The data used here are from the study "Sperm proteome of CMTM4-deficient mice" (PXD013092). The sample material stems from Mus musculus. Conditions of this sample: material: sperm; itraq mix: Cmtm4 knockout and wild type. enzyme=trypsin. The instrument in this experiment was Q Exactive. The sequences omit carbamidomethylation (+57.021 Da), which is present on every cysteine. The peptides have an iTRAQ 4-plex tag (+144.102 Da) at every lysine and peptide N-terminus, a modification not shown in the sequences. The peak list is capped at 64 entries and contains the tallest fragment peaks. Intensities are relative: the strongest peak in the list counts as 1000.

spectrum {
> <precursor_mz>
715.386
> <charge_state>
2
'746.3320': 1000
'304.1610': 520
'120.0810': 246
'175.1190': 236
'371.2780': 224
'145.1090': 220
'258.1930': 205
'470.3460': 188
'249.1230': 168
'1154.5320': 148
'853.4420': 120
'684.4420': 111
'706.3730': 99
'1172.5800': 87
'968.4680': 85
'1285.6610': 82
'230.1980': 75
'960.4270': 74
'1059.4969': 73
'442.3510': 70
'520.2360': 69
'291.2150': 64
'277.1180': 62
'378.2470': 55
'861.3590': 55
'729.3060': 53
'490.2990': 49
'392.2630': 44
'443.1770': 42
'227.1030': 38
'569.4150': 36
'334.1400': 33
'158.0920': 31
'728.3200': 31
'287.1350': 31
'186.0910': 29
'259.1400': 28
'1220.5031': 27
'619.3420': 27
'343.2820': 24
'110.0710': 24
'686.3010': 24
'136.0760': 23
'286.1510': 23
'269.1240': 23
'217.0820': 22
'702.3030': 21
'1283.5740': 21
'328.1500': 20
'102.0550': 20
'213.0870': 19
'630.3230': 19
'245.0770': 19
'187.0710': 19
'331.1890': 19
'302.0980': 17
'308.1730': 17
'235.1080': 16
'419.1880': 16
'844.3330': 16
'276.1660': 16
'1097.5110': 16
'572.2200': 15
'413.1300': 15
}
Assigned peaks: 175.1190 = y1 +R, 304.1610 = y2 +E, 419.1880 = y3 +D, 520.2360 = y4 +T, 746.3320 = y6 +PE, 861.3590 = y7 +D, 960.4270 = y8 +V, 1059.4969 = y9 +V, 1172.5800 = y10 +L, 258.1930 = b1 +L, 371.2780 = b2 +L, 470.3460 = b3 +V, 569.4150 = b4 +V, 684.4420 = b5 +D, 158.0920 = y1-NH3, 286.1510 = y2-H2O, 287.1350 = y2-NH3, 728.3200 = y6-H2O, 729.3060 = y6-NH3, 844.3330 = y7-NH3, 230.1980 = a1, 343.2820 = a2, 442.3510 = a3, 213.0870 = int(DP), 217.0820 = int(TD), 227.1030 = int(PE), 245.0770 = int(DE), 328.1500 = int(PET), 443.1770 = int(DPET), 572.2200 = int(PETDE), 102.0550 = E immonium, 145.1090 = intact tag
Putative peptide: LLVVDPETDER (99%)
PTMs: only the fixed ones | Elemental formula: C59[13C]3H104N15[15N]O22 | Theoretical neutral mass: 1428.7582 Da | Cleavages seen: 9 of 10 | Neutral mass: 1428.757 Da | Residues whose order the peaks leave open: P6-E7